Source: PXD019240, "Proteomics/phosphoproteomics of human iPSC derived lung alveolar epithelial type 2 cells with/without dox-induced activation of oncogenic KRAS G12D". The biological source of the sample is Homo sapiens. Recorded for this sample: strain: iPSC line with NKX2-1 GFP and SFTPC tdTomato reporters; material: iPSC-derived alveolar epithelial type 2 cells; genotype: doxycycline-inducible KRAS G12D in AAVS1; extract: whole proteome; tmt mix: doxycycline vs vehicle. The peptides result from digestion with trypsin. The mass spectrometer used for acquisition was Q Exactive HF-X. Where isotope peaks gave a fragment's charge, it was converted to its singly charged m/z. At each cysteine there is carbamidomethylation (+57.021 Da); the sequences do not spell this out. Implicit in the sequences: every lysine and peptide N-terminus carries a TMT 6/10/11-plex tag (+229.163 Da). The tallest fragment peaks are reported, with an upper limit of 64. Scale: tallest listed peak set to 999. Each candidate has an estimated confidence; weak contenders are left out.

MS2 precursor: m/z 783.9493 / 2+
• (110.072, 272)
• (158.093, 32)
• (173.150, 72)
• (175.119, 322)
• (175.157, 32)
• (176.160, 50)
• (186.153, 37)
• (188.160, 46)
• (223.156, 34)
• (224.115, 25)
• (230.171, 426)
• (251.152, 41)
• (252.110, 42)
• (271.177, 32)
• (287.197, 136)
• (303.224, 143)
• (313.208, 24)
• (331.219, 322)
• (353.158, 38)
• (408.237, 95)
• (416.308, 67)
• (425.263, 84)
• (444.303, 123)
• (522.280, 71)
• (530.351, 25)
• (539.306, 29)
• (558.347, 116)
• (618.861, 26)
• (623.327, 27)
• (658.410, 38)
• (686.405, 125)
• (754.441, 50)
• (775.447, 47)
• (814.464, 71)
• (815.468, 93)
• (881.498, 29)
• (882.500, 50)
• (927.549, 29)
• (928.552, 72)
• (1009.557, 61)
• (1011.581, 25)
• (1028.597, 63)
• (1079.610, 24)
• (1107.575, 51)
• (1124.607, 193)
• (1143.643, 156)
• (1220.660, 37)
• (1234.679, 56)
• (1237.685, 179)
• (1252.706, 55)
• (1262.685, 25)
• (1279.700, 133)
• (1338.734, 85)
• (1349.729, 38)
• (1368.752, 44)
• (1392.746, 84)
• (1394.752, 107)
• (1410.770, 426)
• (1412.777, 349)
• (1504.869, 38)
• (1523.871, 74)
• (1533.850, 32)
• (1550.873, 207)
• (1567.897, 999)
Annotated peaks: y1 +R at 175.119, y3 +HI at 425.263, y4 +N at 539.306, y7 +QLT at 881.498, y8 +Q at 1009.557, b1 +T at 331.219, b2 +L at 444.303, b3 +N at 558.347, b4 +Q at 686.405, b5 +Q at 814.464, b6 +L at 927.549, b7 +T at 1028.597, b9 +NH at 1279.700, y1-NH3 at 158.093, y2-NH3 at 271.177, y3-NH3 at 408.237, y4-NH3 at 522.280, y5-NH3 at 623.327, a1 at 303.224, a2 at 416.308, a3 at 530.351, a4 at 658.410, internal-TNH at 353.158, H immonium at 110.072, intact tag at 230.171
Sequences that fit:
1) TLNQQLTNHIR, probability 99%
Modifications: only the fixed ones
Share of listed intensity explained: 40%
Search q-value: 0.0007
Taxon: Homo sapiens
Observed mass: 1565.884 Da
Residues whose order the peaks leave open: none